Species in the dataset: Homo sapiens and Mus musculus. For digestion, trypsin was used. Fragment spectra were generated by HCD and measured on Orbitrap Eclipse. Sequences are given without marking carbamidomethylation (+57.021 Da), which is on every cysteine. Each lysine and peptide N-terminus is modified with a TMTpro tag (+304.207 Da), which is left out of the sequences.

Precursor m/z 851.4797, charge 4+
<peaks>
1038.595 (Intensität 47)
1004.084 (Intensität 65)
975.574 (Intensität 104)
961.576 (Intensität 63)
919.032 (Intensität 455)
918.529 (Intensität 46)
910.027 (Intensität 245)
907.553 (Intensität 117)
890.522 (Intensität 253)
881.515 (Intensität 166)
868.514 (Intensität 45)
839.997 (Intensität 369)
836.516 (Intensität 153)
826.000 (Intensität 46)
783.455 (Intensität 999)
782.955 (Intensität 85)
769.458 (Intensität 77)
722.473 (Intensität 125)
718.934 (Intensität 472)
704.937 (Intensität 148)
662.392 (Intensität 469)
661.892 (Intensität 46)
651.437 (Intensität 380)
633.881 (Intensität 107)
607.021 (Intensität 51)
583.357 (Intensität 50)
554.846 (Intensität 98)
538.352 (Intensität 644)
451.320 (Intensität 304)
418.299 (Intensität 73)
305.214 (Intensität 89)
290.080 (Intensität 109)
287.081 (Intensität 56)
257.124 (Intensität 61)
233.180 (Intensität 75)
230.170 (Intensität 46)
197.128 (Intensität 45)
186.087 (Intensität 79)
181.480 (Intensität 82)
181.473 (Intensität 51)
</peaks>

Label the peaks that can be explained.
451.32 -> y1 | 538.35 -> y2 | 651.44 -> y3 | 722.47 -> y4 | 836.52 -> y5 | 907.55 -> y6 | 418.30 -> b1 | 554.85 -> b4++ | 583.36 -> b5++ | 633.88 -> b6++ | 662.39 -> b7++ | 718.93 -> b8++ | 783.46 -> b9++ | 840.00 -> b10++ | 890.52 -> b11++ | 919.03 -> b12++ | 975.57 -> b13++ | 1004.08 -> b14++ | 881.52 -> b11-H2O++ | 910.03 -> b12-H2O++ | 1038.60 -> b15-H2O++ | 186.09 -> internal AN | 257.12 -> internal ANA | 290.08 -> internal CE | 305.21 -> cleaved tag

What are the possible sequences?
1. IKEEGTGIELTGIGSCEIANALSK, 99%

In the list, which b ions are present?
b1, b4, b5, b6, b7, b8, b9, b10, b11, b12, b13 and b14.